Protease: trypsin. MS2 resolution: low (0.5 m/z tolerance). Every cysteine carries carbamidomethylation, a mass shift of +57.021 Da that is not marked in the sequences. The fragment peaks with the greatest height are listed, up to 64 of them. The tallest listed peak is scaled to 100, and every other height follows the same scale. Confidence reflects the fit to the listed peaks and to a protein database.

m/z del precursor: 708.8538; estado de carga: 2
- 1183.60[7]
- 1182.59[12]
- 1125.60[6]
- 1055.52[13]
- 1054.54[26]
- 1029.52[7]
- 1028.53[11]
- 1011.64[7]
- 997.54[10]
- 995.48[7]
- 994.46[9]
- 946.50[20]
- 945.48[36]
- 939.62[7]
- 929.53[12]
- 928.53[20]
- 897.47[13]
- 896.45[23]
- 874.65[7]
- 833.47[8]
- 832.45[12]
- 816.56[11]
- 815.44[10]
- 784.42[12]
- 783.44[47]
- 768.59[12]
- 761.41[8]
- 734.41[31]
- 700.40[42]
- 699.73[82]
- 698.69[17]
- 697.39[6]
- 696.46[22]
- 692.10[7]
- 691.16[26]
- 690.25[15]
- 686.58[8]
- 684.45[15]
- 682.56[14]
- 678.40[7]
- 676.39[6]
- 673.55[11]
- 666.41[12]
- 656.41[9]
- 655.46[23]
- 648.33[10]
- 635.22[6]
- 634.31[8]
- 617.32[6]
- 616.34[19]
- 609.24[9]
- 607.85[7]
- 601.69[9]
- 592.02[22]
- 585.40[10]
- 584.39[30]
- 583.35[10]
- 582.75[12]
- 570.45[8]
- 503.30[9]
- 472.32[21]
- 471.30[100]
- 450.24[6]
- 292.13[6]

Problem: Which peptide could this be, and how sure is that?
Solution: AYGAGTLSSYGELK - confident, 99%

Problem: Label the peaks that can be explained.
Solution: y5 609.24 | y6 +S 696.46 | y7 +S 783.44 | y8 +L 896.45 | y9 +T 997.54 | y10 +G 1054.54 | y11 +A 1125.60 | y12 +G 1182.59 | y12 2+ 592.02 | y13 2+ +Y 673.55 | b3 +AYG 292.13 | b7 634.31 | b11 1028.53 | y6-H2O 678.40 | b6-H2O 503.30 | b7-H2O 616.34 | precursor-H2O 2+ 699.73 | b7-H2O 13C 617.32 | y6 13C 697.39 | y7 13C 784.42 | y8 13C 897.47 | b11 13C 1029.52 | y10 13C 1055.52 | y12 13C 1183.60

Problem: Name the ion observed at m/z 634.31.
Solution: The ion b7 gives the peak at m/z 634.31; it corresponds to the first 7 residues (AYGAGTL), charge 1+.

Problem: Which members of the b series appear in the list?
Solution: b3, b7 and b11.

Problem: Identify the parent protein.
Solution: Biopterin-dependent aromatic amino acid hydroxylase family profile domain-containing protein (A0A8W8JPV8), residues 401 to 414; it is shared, with other genes numbering 2.